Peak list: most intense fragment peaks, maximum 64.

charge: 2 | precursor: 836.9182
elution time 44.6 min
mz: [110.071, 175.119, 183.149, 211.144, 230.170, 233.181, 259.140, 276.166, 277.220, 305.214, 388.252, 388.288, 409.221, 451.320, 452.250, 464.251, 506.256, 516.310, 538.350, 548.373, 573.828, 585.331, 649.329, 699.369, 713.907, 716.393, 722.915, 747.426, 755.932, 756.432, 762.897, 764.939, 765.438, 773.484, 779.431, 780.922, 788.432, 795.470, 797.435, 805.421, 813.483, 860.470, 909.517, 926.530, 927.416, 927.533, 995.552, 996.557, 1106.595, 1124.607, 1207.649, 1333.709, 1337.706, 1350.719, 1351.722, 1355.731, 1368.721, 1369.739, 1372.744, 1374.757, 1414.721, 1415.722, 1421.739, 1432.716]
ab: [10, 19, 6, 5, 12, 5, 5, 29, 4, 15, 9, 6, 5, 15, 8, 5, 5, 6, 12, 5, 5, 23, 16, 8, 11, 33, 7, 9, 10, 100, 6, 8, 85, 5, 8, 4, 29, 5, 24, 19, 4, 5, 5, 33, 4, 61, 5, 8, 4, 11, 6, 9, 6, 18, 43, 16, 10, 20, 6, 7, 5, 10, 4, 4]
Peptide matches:
* (tmtpro)-M(ox)QS(ph)PIPLTETR | 99%
PTMs: a TMTpro tag on the N-terminus, oxidation on M1 and phosphorylation on S3
Monoisotopic mass: 1671.8228 Da
Error: -0.5 ppm
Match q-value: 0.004
Source protein: Cytoplasmic tRNA 2-thiolation protein 2 (CTU2, Q2VPK5)
Precursor neutral mass: 1671.822 Da
Peptide ends: one end was not made by the enzyme
Residues the ladder does not order: Q2-S3, P4-I5, P6-L7, T8-E9
Fragment matches:
y1	175.119
y2-NH3	259.140
y2	276.166
whole tag	305.214
b1	452.250
y4	506.256
b2-CH4SO	516.310
b3-H3PO4	649.329
y6-NH3	699.369
y6	716.393
y8	926.530
y9-H3PO4	995.552

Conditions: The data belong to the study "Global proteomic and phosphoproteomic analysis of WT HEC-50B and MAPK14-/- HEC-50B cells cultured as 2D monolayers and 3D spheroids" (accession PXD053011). The origin of the sample is Homo sapiens. Sample conditions: strain: HEC-50B; material: cells; time: 12 days culture; extract: phosphopeptides (Fe-NTA enrichment); mixed conditions: wild type and MAPK14 knockout, 2D monolayer and 3D spheroid; fraction: 1. For digestion, trypsin was used. Data were collected with HCD fragmentation on Orbitrap Exploris 480.